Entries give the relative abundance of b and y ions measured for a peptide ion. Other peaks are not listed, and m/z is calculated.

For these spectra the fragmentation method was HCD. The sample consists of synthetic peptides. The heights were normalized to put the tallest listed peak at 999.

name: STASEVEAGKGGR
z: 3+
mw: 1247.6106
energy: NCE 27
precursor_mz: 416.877
masses: [175.119, 189.087, 237.643, 260.124, 273.161, 289.162, 337.683, 387.217, 417.257, 451.738, 474.278, 495.254, 530.773, 545.315, 581.297, 674.358, 773.426, 902.469, 989.501]
heights: [17, 234, 11, 8, 52, 72, 44, 199, 34, 158, 157, 613, 999, 199, 55, 264, 110, 26, 13]
ann: ["y1", "b2", "y5²⁺", "b3", "y6²⁺", "y3", "y7²⁺", "y8²⁺", "y4", "y9²⁺", "y5", "y10²⁺", "y11²⁺", "y6", "y12²⁺", "y7", "y8", "y9", "y10"]

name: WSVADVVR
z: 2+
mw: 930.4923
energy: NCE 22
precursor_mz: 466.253
masses: [175.119, 274.119, 274.187, 280.164, 329.698, 373.187, 373.256, 488.283, 559.320, 658.388, 745.420, 757.388]
heights: [167, 558, 207, 13, 60, 60, 246, 307, 928, 999, 684, 4]
ann: ["y1", "b2", "y2", "y5²⁺", "y6²⁺", "b3", "y3", "y4", "y5", "y6", "y7", "b7"]

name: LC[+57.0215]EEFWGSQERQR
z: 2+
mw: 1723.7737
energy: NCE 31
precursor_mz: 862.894
masses: [175.119, 274.122, 303.178, 403.165, 459.279, 523.760, 532.207, 597.294, 661.815, 726.337, 806.352, 860.433, 865.355, 1422.611, 1550.669]
heights: [816, 669, 283, 189, 831, 237, 208, 999, 844, 262, 577, 381, 170, 285, 380]
ann: ["y1", "b2", "y2", "b3", "y3", "y8²⁺", "b4", "y9²⁺", "y10²⁺", "y11²⁺", "y12²⁺", "y7", "b6", "b11", "b12"]

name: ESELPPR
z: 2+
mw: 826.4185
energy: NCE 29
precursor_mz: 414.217
masses: [175.119, 217.082, 241.658, 272.172, 369.224, 482.309, 611.351, 698.383]
heights: [296, 67, 18, 87, 999, 210, 155, 61]
ann: ["y1", "b2", "y4²⁺", "y2", "y3", "y4", "y5", "y6"]